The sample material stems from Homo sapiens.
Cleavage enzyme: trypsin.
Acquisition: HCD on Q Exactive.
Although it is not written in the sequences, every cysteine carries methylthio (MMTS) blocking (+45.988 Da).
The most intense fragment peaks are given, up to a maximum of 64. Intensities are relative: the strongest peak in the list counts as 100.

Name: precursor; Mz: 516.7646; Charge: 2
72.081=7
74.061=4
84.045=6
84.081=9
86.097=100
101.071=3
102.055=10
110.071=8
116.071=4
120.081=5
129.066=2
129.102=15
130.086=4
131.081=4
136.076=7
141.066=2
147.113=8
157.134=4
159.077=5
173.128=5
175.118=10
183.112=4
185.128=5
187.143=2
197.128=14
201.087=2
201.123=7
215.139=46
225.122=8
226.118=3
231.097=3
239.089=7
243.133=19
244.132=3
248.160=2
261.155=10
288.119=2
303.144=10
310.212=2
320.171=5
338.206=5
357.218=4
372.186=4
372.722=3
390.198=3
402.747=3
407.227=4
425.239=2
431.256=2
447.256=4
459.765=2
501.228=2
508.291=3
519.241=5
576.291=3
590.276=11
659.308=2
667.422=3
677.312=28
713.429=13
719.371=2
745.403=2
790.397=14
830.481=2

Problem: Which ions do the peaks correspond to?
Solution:
- y1 +K, 147.113
- y2 +N, 261.155
- y3 +E, 390.198
- y4 +E, 519.241
- y5 +A, 590.276
- y6 +S, 677.312
- y7 +L, 790.397
- b2 +EL, 243.133
- y1-H2O, 129.102
- y1-NH3, 130.086
- y2-NH3, 244.132
- y3-H2O, 372.186
- y4-H2O, 501.228
- b2-H2O, 225.122
- b3-H2O, 338.206
- b4-H2O, 425.239
- a1, 102.055
- a2, 215.139
- int(SA-CO), 131.081
- int(SA-H2O), 141.066
- int(SA), 159.077
- int(LS-CO), 173.128
- int(LS-H2O), 183.112
- int(AE), 201.087
- int(LS), 201.123
- int(SAE), 288.119
- imm(E-H2O), 84.045
- imm(K-NH3), 84.081
- imm(L/I), 86.097

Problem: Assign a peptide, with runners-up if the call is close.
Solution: ELLSAEENK (near certain)

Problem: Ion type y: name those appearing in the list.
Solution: y1, y2, y3, y4, y5, y6 and y7.

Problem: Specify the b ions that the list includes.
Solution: b2.